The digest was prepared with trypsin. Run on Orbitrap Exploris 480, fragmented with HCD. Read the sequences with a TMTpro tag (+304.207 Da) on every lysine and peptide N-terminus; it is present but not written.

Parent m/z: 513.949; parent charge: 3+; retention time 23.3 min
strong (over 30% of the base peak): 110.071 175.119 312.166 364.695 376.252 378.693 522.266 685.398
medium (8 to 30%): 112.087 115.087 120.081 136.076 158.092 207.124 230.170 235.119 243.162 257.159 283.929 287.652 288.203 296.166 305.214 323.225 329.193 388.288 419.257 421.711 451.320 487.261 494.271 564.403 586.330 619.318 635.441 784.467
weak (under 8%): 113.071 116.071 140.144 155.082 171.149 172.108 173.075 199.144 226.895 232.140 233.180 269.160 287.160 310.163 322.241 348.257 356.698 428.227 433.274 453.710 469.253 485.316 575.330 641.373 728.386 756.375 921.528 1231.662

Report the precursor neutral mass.
1538.825 Da, calculated as (m/z − 1.00728) × 3.

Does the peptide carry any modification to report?
No reportable modification.

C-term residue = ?
Arginine [R].

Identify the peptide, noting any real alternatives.
1. NCPHVVVGTPGR (99%)

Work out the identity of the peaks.
m/z 110.071: imm. H
m/z 112.087: imm. R-NH3
m/z 155.082: internal PG
m/z 158.092: y1-NH3
m/z 171.149: internal VV-CO
m/z 175.119: y1
m/z 199.144: internal VV
m/z 207.124: internal PH-CO
m/z 232.140: y2
m/z 235.119: internal PH
m/z 305.214: whole tag
m/z 312.166: y3-NH3
m/z 329.193: y3
m/z 378.693: b4²⁺
m/z 419.257: b1
m/z 428.227: b5²⁺
m/z 469.253: y5-H2O
m/z 487.261: y5
m/z 494.271: a2
m/z 522.266: b2
m/z 586.330: y6
m/z 619.318: b3
m/z 685.398: y7
m/z 728.386: a4
m/z 756.375: b4
m/z 784.467: y8
m/z 921.528: y9

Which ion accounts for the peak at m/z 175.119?
The peak at m/z 175.119 belongs to y1, i.e. the last residue (R), charge 1+.

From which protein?
ATP-dependent RNA helicase DDX39A (DDX39A, O00148), residues 163 to 174.

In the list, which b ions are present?
b1, b2, b3, b4 and b5.